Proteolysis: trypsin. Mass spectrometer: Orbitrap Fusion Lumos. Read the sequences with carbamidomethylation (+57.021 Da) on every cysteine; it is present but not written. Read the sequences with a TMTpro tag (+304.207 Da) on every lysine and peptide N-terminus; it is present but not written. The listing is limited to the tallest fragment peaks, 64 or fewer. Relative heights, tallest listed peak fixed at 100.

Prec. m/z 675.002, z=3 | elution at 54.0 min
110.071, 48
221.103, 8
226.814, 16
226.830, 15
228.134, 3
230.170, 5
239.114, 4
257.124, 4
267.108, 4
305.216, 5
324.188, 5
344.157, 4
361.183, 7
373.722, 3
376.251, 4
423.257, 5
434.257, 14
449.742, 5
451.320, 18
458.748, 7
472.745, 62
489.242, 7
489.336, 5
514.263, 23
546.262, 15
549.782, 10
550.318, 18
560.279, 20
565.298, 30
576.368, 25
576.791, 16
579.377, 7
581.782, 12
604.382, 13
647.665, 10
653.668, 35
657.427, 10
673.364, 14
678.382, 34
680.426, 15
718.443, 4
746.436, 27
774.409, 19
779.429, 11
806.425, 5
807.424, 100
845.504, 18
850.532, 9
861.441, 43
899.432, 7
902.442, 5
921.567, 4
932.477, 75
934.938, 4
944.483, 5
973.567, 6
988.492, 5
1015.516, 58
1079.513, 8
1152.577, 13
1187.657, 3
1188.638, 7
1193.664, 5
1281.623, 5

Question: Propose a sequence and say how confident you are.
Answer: EMLEHM[Oxidation]ASTLAQGER (confidence 99%)

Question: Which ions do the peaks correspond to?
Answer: 361.183 is y3, 489.242 is y4, 560.279 is y5, 673.364 is y6, 774.409 is y7, 861.441 is y8, 932.477 is y9, 1079.513 is y10, 434.257 is b1, 565.298 is b2, 678.382 is b3, 807.424 is b4, 944.483 is b5, 472.745 is b5^2, 546.262 is b6^2, 581.782 is b7^2, 344.157 is y3-NH3, 1015.516 is y10-CH4SO, 1152.577 is y11-CH4SO, 1281.623 is y12-CH4SO, 779.429 is a4, 653.668 is parent-CH4SO^3, 239.114 is int(EH-CO), 257.124 is int(AQG), 267.108 is int(EH), 110.071 is imm(H), 305.216 is tag ion
Likely also present: SGTPVVQQAGLTQK/3 at m/z 674.73, with 451.320 is y1, 550.318 is b3, 579.377 is y2, 680.426 is y3, 746.436 is b5, 845.504 is b6, 850.532 is y5, 921.567 is y6, 973.567 is b7